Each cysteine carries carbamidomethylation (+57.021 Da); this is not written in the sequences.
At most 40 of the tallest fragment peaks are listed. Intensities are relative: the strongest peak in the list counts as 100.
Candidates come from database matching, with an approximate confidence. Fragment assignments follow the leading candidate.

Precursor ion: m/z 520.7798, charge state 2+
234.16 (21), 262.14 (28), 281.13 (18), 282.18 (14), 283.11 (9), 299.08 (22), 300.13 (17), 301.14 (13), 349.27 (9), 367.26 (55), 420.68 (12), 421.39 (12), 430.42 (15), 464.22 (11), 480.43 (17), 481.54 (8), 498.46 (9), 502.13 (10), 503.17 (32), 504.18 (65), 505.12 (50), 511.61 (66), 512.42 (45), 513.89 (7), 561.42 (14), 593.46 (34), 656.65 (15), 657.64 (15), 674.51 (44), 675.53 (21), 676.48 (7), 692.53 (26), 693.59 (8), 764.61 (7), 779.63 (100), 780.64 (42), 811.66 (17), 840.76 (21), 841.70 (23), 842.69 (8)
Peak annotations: 367.26 (y3) | 480.43 (y4) | 593.46 (y5) | 692.53 (y6) | 779.63 (y7) | 262.14 (b2) | 349.27 (b3) | 561.42 (b5) | 674.51 (b6) | 811.66 (b7) | 234.16 (a2) | 511.61 (parent-H2O++) | 693.59 (y6 isotope) | 780.64 (y7 isotope)
Top hit: NFSVLIHPN
Estimated probability: 99%
PTMs: none | Monoisotopic mass: 1039.5451 Da | Mass error: -0.0 ppm | Matched intensity: 50% | Cleavages seen: 6 of 8 | Neutral mass: 1039.545 Da

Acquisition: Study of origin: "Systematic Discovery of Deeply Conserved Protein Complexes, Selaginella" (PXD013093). The origin of the sample is Selaginella moellendorffii. Enzymatic digestion was performed using trypsin. Measurements were performed with Orbitrap Fusion Lumos as the instrument. Fragment tolerance: 0.5 m/z.